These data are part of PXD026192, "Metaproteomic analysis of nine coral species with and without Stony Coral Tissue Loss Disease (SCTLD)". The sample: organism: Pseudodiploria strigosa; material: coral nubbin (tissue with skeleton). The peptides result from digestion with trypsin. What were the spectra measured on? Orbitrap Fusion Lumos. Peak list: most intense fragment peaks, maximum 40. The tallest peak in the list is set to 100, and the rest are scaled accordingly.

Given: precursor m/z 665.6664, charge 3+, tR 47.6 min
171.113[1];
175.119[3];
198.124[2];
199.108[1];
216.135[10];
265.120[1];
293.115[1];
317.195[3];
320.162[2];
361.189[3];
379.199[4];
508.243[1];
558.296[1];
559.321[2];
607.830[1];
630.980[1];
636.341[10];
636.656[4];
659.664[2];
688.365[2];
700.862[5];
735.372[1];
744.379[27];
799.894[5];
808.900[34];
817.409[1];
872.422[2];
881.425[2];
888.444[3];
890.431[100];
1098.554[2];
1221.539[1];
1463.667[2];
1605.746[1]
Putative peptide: SKYESEGVARAEELEAAR
Match probability: 50%
Next best: SKYESEGVARAEEIEAAR 50%
Measured neutral mass: 1993.977 Da
Annotated peaks (top candidate):
  171.113 internal VA
  175.119 y1
  198.124 b2-H2O
  199.108 b2-NH3
  216.135 b2
  265.120 internal YE-CO
  293.115 internal YE
  317.195 y3
  361.189 b3-H2O
  379.199 b3
  508.243 b4
  558.296 y10++
  559.321 y5
  607.830 y11++
  636.341 y12++
  636.656 y17+++
  659.664 precursor-H2O+++
  688.365 y6
  700.862 y13++
  735.372 y14-H2O++
  744.379 y14++
  799.894 y15-H2O++
  808.900 y15++
  817.409 y7
  881.425 y16-H2O++
  888.444 y8
  890.431 y16++
  1098.554 y10-NH3